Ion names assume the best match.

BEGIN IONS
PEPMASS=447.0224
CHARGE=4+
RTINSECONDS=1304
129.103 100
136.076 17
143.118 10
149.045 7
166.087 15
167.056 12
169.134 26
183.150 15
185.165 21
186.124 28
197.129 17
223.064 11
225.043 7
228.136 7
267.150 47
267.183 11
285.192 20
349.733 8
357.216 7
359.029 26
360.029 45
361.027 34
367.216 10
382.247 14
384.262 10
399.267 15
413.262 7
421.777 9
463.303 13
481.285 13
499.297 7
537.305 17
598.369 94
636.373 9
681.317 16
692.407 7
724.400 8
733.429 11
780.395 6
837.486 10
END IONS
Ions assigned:
166.087	y1 +F
537.305	y5
636.373	y6 +V
733.429	y7 +P
367.216	y7++
357.216	b3 +KVE
413.262	b8++
Possible peptides: {"KVEKAGIVQVPVGKVSF": "strong"}
PTMs: none
Monoisotopic mass: 1784.0560 Da
Mass error: +2.5 ppm
Share of listed intensity explained: 10%
Backbone bonds with an ion: 6 of 16
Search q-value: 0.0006
Protein match: Large ribosomal subunit protein uL1 (rplA, A0A0K2G9K8)
Location: 160-176
Species: Nitrospira moscoviensis
Precursor neutral mass: 1784.060 Da

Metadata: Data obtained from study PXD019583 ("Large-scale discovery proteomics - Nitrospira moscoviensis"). Derived from Nitrospira moscoviensis. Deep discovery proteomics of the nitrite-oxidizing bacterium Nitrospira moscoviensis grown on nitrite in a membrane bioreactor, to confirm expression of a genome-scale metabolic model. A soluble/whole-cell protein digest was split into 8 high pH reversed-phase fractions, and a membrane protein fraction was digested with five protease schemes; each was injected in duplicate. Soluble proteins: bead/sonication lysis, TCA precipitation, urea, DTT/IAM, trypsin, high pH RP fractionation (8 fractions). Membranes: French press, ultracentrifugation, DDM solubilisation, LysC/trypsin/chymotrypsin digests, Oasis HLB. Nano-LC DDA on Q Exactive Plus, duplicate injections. Sample details: strain: M-1; genome: NZ_CP011801.1; material: cells; medium: NOB mineral salts medium with nitrite; setting: membrane bioreactor, steady state; extract: membrane protein fraction (DDM solubilised). Digestion enzyme: chymotrypsin.